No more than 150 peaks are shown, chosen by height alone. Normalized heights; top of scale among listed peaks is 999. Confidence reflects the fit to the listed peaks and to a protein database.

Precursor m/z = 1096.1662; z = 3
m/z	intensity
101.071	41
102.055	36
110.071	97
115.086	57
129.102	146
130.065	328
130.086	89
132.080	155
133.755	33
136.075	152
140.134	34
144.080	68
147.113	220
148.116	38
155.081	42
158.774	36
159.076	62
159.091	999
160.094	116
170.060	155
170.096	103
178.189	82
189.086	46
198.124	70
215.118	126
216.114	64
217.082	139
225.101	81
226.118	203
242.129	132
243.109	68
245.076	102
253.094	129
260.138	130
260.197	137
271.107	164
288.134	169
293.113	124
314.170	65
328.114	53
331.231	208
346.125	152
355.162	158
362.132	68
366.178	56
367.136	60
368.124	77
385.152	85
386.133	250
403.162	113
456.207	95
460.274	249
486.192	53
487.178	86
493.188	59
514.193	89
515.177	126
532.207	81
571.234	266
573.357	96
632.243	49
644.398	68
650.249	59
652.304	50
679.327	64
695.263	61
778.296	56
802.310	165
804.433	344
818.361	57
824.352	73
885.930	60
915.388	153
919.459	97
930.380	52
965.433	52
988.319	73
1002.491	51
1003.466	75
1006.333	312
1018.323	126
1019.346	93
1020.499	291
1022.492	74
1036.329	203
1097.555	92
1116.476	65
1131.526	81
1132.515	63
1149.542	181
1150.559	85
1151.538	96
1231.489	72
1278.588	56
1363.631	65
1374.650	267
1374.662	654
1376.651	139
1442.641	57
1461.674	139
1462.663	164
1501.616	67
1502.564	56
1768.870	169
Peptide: WTDEYESAIDHNGPPLSPQETDC[+57.0215]AIEALK
Estimated probability: 99%
Also possible: none close
Modified residues: carbamidomethylation on C23
Formula: C142H212N36O52S
Precursor mass error: -0.1 ppm
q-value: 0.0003
Fragment matches:
147.113  y1
260.197  y2
331.231  y3
460.274  y4
573.357  y5
644.398  y6
804.433  y7
919.459  y8
1020.499  y9
1149.542  y10
1374.662  y12
1461.674  y13
1768.870  y16
1442.641  y26^2+
288.134  b2
403.162  b3
532.207  b4
695.263  b5
129.102  y1-H2O
130.086  y1-NH3
1002.491  y9-H2O
1003.466  y9-NH3
1131.526  y10-H2O
1132.515  y10-NH3
679.327  y12-NH3^2+
385.152  b3-H2O
514.193  b4-H2O
1501.616  b13-NH3
260.138  a2
155.081  int(GP)
159.076  int(SA)
189.086  int(TD-CO)
198.124  int(PQ-CO)
217.082  int(TD)
226.118  int(PQ)
245.076  int(DE)
253.094  int(DH)
293.113  int(EY)
314.170  int(AIE)
328.114  int(TDE-H2O)
346.125  int(TDE)
355.162  int(PQE)
366.178  int(IDH)
367.136  int(DHN)
456.207  int(PQET)
571.234  int(PQETD)
101.071  Imm-Q
102.055  Imm-E
110.071  Imm-H
136.075  Imm-Y
159.091  Imm-W
148.116  y1 isotope
160.094  Imm-W isotope

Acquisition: Digestion: trypsin. Spectrometer: Orbitrap Fusion Lumos.